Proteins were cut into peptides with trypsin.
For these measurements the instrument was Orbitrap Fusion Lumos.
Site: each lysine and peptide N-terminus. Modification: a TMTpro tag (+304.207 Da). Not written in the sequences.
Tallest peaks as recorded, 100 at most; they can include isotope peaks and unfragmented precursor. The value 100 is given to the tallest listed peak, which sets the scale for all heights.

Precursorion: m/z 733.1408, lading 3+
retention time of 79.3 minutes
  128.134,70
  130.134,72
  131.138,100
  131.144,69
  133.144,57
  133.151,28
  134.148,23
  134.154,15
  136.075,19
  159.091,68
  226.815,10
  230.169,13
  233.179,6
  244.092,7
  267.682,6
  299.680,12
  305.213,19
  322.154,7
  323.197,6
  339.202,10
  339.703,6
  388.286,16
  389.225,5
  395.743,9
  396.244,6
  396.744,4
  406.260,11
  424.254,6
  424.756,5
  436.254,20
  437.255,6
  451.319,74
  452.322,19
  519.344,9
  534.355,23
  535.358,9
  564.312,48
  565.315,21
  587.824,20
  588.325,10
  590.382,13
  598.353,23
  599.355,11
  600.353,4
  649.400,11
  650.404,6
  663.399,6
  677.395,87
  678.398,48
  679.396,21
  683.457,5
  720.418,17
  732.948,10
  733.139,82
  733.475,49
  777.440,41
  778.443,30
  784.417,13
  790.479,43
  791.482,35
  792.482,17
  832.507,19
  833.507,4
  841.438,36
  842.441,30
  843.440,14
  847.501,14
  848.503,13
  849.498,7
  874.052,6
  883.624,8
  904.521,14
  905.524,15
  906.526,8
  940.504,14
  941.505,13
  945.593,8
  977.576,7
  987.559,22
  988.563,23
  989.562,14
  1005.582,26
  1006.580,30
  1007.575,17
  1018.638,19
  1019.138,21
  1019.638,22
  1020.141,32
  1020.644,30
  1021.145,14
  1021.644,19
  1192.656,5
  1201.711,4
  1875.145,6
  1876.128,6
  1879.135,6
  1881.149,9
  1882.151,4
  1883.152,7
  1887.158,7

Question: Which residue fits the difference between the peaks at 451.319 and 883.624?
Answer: Peak-to-peak difference 432.305; matches lysine (K) with a TMTpro tag, residue mass 432.302.

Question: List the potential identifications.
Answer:
1) TIALELQQLKK (99%)

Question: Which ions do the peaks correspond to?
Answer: 131.138 -> tag reporter | 733.139 -> prec+++ | 451.319 -> y1 | 130.134 -> tag reporter | 128.134 -> tag reporter | 131.144 -> tag reporter | 133.144 -> tag reporter | 733.475 -> prec+++ M+1 | 133.151 -> tag reporter | 134.148 -> tag reporter | 452.322 -> y1 M+1 | 832.507 -> b5 | 305.213 -> whole tag | 134.154 -> tag reporter | 590.382 -> b3 | 406.260 -> b1 | 519.344 -> b2 | 945.593 -> b6 | 883.624 -> y2 | 874.052 -> b10++ | 683.457 -> y6++ | 1201.711 -> b8 | 833.507 -> b5 M+1
Another precursor seems to contribute: MQLIGGTWYGGEM(ox)K/3 at m/z 732.39, with 564.312 -> b2 | 598.353 -> y2 | 677.395 -> b3 | 784.417 -> y4 | 790.479 -> b4 | 841.438 -> y5 | 847.501 -> b5 | 904.521 -> b6